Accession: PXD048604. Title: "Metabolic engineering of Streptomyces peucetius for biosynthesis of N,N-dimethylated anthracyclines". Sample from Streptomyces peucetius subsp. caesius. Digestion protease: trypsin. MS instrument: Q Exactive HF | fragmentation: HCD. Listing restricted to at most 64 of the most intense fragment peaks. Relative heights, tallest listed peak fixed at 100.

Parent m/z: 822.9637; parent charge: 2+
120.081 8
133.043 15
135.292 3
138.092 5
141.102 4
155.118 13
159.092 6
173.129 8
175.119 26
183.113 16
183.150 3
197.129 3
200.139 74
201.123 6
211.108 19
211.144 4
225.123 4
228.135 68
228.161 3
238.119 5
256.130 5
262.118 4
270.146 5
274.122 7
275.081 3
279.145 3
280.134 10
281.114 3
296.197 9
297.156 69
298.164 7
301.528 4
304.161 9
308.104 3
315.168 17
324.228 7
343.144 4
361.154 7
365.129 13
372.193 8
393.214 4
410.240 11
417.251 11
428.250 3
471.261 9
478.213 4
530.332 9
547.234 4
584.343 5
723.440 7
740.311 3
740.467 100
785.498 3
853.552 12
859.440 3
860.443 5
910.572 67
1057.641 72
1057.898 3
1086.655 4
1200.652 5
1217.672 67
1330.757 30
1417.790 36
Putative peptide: NLSLC[Carbamidomethyl]FGLPLLLER, 99%
Chemical formula: C75H125N19O20S
Monoisotopic mass: 1643.9069 Da
Error: +3.6 ppm
Explained intensity: 84%
Bonds covered: 11 of 13
Residues the ladder does not order: N1-L2, P9-L10
Fragment annotation: 120.08 (F immonium), 133.04 (C(cam) immonium), 173.13 (int LS-CO), 175.12 (y1), 183.11 (int LS-H2O), 183.15 (int LP-CO), 200.14 (a2), 201.12 (int LS), 211.11 (b2-NH3), 211.14 (int LP), 228.14 (b2), 274.12 (int LC[Carbamidomethyl]), 297.16 (b3-H2O), 304.16 (y2), 315.17 (b3), 324.23 (int LPL), 343.14 (int SLC[Carbamidomethyl]-H2O), 361.15 (int SLC[Carbamidomethyl]), 365.13 (int C[Carbamidomethyl]FG), 410.24 (b4-H2O), 417.25 (y3), 428.25 (b4), 478.21 (int LC[Carbamidomethyl]FG), 530.33 (y4), 723.44 (y6-NH3), 740.47 (y6), 853.55 (y7), 910.57 (y8), 1057.64 (y9), 1200.65 (y10-NH3), 1217.67 (y10), 1330.76 (y11), 1417.79 (y12)